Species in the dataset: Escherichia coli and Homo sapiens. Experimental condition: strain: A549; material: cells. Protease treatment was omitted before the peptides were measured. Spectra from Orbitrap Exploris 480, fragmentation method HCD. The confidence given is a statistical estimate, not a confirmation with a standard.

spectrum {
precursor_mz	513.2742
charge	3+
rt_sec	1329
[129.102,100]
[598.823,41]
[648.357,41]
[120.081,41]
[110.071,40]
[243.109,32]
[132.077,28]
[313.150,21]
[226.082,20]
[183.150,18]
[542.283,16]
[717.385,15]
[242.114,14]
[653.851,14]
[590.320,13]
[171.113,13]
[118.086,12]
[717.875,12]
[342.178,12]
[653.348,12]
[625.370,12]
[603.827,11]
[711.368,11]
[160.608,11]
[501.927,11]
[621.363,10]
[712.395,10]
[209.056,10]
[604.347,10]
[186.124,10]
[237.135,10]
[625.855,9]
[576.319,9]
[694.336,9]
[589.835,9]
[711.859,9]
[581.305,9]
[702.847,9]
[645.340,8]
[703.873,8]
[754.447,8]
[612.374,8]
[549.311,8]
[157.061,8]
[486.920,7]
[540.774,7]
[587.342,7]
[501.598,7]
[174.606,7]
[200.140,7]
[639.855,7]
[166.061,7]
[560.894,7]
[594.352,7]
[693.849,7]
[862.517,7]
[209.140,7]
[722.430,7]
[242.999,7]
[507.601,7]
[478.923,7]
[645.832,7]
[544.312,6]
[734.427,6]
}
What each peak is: 118.086 y1+, 542.283 y9++, 598.823 y10++, 648.357 y11++, 712.395 y12++, 243.109 b2+, 342.178 b3+, 653.851 b11++, 703.873 y12-NH3++, 226.082 b2-NH3+, 645.340 b11-NH3++, 507.601 precursor-NH3+++, 110.071 imm. H
Peptide matches:
#1 NQVIHRDIKSDNV (near certain, 99%)
Elemental formula: C64H108N22O22 | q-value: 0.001 | Protein: Serine/threonine-protein kinase PAK 2 (PAK2, Q13177) | Organism: Homo sapiens